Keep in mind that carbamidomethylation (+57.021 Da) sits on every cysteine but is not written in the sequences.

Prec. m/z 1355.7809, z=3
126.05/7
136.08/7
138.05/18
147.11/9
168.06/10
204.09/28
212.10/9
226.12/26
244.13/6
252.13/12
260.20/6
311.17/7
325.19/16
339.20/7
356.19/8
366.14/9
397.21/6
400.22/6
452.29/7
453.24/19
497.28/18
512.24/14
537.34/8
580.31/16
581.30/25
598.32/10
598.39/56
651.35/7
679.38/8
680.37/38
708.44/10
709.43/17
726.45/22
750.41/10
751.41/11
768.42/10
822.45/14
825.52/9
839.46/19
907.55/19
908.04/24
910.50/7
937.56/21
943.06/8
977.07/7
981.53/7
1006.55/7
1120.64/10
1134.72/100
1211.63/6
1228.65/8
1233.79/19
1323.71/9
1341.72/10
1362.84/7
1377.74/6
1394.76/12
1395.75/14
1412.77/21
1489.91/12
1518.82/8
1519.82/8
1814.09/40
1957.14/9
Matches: {"VLTQTANGTLQTLAPATVQTVAAPQVQQVPVLVQPQIIK via the M+1 peak": "90%"}
Share of listed intensity explained: 63%; Organism: Homo sapiens
Annotated peaks:
- 1134.72: y10
- 598.39: y5
- 1814.09: y16
- 680.37: int. PQVQQV
- 226.12: int. PQ
- 581.30: int. PQVQQ
- 908.04: y16++ M+1
- 726.45: y6
- 1412.77: b14
- 907.55: y16++
- 1233.79: y11
- 453.24: int. PQVQ
- 709.43: y6-NH3
- 325.19: int. PQV
- 1395.75: b14-NH3
- 1394.76: b14-H2O
- 1489.91: y13
- 598.32: int. PATVQT
- 1341.72: b13
- 825.52: y7
- 147.11: y1
- 1323.71: b13-H2O
- 943.06: y17++
- 537.34: int. PVLVQ
- 1228.65: b12
- 356.19: int. QVQ
- 452.29: int. PQII
- 981.53: b10-H2O
- 339.20: int. PQI
- 260.20: y2
- 400.22: int. GTLQ
- 1211.63: b12-NH3

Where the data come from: Organism of origin: Homo sapiens. The sample: method: strong cation exchange fractionation; extract: strong cation exchange peptide fraction; fraction: SCX fraction 3. Peptides were produced with trypsin as the protease. Ions fragmented via HCD.